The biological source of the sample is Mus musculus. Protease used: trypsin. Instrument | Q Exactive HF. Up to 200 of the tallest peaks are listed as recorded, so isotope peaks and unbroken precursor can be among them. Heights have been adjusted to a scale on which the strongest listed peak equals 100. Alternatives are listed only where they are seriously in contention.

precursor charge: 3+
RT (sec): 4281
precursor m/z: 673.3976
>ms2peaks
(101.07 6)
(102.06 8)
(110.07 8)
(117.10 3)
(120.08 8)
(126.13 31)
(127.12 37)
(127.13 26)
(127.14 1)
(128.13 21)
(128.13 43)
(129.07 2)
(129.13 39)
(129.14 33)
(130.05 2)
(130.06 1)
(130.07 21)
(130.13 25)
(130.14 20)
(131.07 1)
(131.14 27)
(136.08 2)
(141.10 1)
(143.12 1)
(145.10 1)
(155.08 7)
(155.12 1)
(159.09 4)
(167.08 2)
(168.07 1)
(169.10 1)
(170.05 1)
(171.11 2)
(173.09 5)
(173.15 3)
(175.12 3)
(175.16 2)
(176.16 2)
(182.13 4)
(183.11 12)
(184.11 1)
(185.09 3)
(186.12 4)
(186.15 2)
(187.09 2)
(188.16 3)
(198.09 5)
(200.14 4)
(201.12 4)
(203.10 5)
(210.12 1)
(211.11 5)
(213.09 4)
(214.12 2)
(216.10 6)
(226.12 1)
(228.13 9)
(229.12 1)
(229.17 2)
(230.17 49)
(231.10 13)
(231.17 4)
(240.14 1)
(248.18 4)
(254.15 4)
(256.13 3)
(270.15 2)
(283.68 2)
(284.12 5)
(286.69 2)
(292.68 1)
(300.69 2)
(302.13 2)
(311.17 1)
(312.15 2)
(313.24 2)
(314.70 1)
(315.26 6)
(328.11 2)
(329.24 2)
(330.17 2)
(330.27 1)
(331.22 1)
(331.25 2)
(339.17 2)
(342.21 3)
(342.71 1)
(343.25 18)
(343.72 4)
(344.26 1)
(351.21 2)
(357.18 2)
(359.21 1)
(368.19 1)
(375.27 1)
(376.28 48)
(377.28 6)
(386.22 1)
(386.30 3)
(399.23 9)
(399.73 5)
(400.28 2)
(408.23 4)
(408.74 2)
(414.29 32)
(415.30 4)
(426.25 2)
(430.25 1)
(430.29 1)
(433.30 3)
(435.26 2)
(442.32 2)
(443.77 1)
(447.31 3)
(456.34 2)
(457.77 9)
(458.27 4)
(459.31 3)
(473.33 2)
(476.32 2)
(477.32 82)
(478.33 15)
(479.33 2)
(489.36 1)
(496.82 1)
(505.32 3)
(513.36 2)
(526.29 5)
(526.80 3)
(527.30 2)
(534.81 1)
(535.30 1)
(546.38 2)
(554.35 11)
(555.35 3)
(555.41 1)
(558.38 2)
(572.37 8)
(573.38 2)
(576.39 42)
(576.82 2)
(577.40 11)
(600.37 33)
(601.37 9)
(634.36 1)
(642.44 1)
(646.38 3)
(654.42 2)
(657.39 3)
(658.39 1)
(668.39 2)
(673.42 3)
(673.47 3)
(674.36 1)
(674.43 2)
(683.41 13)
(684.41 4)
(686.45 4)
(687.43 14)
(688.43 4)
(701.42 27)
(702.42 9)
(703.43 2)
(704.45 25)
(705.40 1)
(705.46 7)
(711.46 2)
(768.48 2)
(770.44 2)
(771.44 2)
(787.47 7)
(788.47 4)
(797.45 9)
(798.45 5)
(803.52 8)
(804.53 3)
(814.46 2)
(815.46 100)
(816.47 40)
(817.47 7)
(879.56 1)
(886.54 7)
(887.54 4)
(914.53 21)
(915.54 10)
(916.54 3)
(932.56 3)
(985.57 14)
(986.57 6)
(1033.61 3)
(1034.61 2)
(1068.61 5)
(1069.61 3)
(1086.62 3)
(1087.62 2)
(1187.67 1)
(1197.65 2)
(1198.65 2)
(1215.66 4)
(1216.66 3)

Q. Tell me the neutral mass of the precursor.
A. First m/z − 1.00728, then × 3: 2017.171 Da.

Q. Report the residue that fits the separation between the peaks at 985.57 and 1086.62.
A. The gap equals 101.05 and corresponds to threonine (T), which has a residue mass of 101.05.

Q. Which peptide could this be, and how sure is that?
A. (+229.16)-LAWTNVATEVQVTK(+229.16)
Confidence: 99%

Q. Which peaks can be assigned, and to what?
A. 815.46 -> b5 | 477.32 -> y2 | 230.17 -> tag ion | 376.28 -> y1 | 128.13 -> reporter ion | 576.39 -> y3 | 816.47 -> b5 isotope | 129.13 -> reporter ion | 127.12 -> reporter ion | 129.14 -> reporter ion | 600.37 -> b3 | 414.29 -> b2 | 126.13 -> reporter ion | 131.14 -> reporter ion | 701.42 -> b4 | 127.13 -> reporter ion | 130.13 -> reporter ion | 704.45 -> y4 | 914.53 -> b6 | 128.13 -> reporter ion | 130.14 -> reporter ion | 343.25 -> b1 | 478.33 -> y2 isotope | 687.43 -> y4-17 | 985.57 -> b7 | 683.41 -> b4-18 | 231.10 -> internal TE | 183.11 -> internal VT-18 | 577.40 -> y3 isotope | 915.54 -> b6 isotope | 601.37 -> b3 isotope | 228.13 -> internal VQ | 702.42 -> b4 isotope | 797.45 -> b5-18 | 102.06 -> imm E | 803.52 -> y5 | 572.37 -> a3 | 817.47 -> b5 2nd isotope | 886.54 -> a6 | 787.47 -> a5 | 705.46 -> y4 isotope | 155.08 -> internal AT-18 | 315.26 -> a1 | 986.57 -> b7 isotope | 216.10 -> internal TN | 101.07 -> imm Q | 377.28 -> y1 isotope | 198.09 -> internal TN-18 | 284.12 -> internal ATE-18 | 203.10 -> internal TE-28 | 1068.61 -> b8-18 | 211.11 -> internal EV-18 | 798.45 -> b5-18 isotope | 173.09 -> internal AT | 201.12 -> internal VT | 213.09 -> internal TE-18 | 159.09 -> imm W | 231.17 -> tag ion isotope | 200.14 -> internal VQ-28 | 688.43 -> y4-17 isotope | 415.30 -> b2 isotope | 684.41 -> b4-18 isotope | 186.12 -> internal NV-28 | 343.72 -> y4-18(2+) | 788.47 -> a5 isotope | 887.54 -> a6 isotope | 1215.66 -> b9 | 916.54 -> b6 2nd isotope | 1086.62 -> b8 | 1069.61 -> b8-18 isotope | 673.42 -> a4 | 386.30 -> a2 | 932.56 -> y6 | 1033.61 -> y7 | 1216.66 -> b9 isotope | 804.53 -> y5 isotope | 459.31 -> y2-18 | 573.38 -> a3 isotope | 339.17 -> internal EVQ-18 | 1087.62 -> b8 isotope | 1197.65 -> b9-18 | 214.12 -> internal NV | 312.15 -> internal TEV-18 | 558.38 -> y3-18 | 1034.61 -> y7 isotope | 330.17 -> internal TEV | 1198.65 -> b9-18 isotope | 479.33 -> y2 2nd isotope | 703.43 -> b4 2nd isotope | 171.11 -> internal VA | 357.18 -> internal EVQ | 302.13 -> internal ATE | 1187.67 -> a9 | 229.12 -> internal EV | 344.26 -> b1 isotope | 145.10 -> internal AT-28 | 143.12 -> internal VA-28 | 127.14 -> reporter ion

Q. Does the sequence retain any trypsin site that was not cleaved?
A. Zero.